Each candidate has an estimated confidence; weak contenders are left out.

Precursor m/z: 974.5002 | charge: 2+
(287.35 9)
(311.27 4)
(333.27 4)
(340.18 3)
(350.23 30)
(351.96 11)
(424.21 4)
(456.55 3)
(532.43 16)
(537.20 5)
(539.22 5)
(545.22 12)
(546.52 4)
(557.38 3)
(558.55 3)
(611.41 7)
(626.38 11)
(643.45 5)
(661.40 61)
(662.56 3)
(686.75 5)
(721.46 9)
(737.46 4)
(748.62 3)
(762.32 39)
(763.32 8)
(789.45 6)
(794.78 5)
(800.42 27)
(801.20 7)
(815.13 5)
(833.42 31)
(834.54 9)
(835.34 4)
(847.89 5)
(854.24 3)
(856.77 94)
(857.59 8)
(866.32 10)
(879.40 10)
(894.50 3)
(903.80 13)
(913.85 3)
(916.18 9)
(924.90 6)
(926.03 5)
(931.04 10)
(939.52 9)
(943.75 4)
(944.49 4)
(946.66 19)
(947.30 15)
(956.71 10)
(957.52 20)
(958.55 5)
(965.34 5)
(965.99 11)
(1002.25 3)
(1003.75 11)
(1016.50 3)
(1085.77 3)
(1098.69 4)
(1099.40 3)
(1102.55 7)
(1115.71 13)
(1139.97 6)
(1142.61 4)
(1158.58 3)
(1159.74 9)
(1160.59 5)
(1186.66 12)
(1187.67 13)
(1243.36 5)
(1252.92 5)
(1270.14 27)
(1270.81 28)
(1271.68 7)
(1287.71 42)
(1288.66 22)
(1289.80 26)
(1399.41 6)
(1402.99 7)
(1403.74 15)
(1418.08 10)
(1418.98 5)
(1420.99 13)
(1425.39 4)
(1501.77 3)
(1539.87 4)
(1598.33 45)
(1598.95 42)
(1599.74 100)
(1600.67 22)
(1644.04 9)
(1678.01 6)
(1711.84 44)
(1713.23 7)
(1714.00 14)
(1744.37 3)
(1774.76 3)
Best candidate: VHLPVDQGGVLATENQ(deam)NR (weak, 45%); else VHLPVDQGGVLATENQN(deam)R (very weak, 20%); else VHLPVDQGGVLATEN(deam)QNR (very weak, 10%)
The doubt is over which residue is modified.
Peak labels (top candidate): y4+ = 532.43, y6+ = 762.32, y7+ = 833.42, y8+ = 946.66, y10+ = 1102.55, y11+ = 1159.74, y12+ = 1287.71, y14+ = 1501.77, y15+ = 1598.95, y16+ = 1711.84, y16++ = 856.77, b3+ = 350.23, b5+ = 546.52, b7+ = 789.45, b11+ = 1115.71, b12+ = 1186.66, y11-NH3+ = 1142.61, y17-H2O++ = 916.18, b11-NH3+ = 1098.69, y5+ or b6+ = 661.40, b13-NH3+ or y12-NH3+ = 1270.81, y6+ isotope = 763.32, y7+ isotope = 834.54, y11+ isotope = 1160.59, y12+ isotope = 1288.66

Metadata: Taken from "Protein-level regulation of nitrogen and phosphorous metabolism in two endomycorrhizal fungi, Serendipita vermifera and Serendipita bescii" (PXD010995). The sample originates from Serendipita vermifera MAFF 305830. Experimental condition: method: 2D LC-MS/MS, LTQ Orbitrap. Proteins were cut into peptides with trypsin. Fragments were measured at unit resolution, so match them within 0.5 m/z.